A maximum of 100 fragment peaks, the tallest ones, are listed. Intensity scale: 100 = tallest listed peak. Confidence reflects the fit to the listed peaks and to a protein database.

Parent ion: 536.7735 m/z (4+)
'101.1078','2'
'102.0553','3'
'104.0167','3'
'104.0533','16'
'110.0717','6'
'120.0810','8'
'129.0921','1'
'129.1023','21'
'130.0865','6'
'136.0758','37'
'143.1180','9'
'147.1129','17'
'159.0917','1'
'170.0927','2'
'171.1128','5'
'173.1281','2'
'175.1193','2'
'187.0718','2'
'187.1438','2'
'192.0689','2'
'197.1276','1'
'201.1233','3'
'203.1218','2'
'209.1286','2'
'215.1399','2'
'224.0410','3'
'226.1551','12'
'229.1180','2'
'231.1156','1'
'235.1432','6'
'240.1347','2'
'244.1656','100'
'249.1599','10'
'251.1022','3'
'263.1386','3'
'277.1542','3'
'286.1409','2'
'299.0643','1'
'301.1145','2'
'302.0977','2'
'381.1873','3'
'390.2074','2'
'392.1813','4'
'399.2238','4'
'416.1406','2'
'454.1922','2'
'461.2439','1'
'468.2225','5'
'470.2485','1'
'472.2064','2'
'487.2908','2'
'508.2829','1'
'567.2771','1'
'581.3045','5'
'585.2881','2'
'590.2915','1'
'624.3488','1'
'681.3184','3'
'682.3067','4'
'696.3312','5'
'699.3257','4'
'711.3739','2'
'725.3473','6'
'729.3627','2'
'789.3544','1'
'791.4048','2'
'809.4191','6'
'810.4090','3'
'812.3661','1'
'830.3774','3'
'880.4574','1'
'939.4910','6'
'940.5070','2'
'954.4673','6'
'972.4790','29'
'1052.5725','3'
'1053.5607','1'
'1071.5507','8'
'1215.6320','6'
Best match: LGIN(deam)GENMVYLDLSHKDPK
Chance of being right: 0.95
Modifications: deamidation on N4 | Formula: C94H150N24O31S | Monoisotopic mass: 2143.0620 Da | Matched intensity: 73% | Precursor neutral mass: 2143.065 Da | Order not shown by the fragments: L1-G2, I3-N4, G5-E6, D12-L13, K16-D17
Assigned peaks: 147.1129 [y1] | 244.1656 [y2] | 487.2908 [y4] | 624.3488 [y5] | 711.3739 [y6] | 939.4910 [y8] | 470.2485 [y8^2] | 1052.5725 [y9] | 1215.6320 [y10] | 171.1128 [b2] | 399.2238 [b4] | 585.2881 [b6] | 699.3257 [b7] | 830.3774 [b8] | 129.1023 [y1-H2O] | 130.0865 [y1-NH3] | 226.1551 [y2-H2O] | 235.1432 [y4-H2O^2] | 461.2439 [y8-H2O^2] | 567.2771 [b6-H2O] | 681.3184 [b7-H2O] | 682.3067 [b7-NH3] | 812.3661 [b8-H2O] | 143.1180 [a2] | 173.1281 [internal LS-CO] | 187.0718 [internal GE] | 201.1233 [internal LS] | 203.1218 [internal MV-CO] | 229.1180 [internal IN(deam)] | 231.1156 [internal MV] | 249.1599 [internal YL-CO] | 263.1386 [internal VY] | 277.1542 [internal YL] | 286.1409 [internal GIN(deam)] | 301.1145 [internal GEN] | 302.0977 [internal N(deam)GE] | 381.1873 [internal HKD] | 392.1813 [internal YLD] | 416.1406 [internal N(deam)GEN] | 468.2225 [internal SHKD] | 101.1078 [K immonium] | 102.0553 [E immonium] | 104.0533 [M immonium] | 110.0717 [H immonium] | 136.0758 [Y immonium]

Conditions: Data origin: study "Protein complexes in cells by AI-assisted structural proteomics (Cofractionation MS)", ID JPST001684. This sample is of Bacillus subtilis subsp. subtilis str. 168 origin. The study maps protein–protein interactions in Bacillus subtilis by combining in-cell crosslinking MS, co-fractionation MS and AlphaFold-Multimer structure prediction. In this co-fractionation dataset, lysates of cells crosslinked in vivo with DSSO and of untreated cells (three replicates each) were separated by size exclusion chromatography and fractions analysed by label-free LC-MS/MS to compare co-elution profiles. Recorded for this sample: strain: 168. Proteins were digested with trypsin. Instrument: Q Exactive.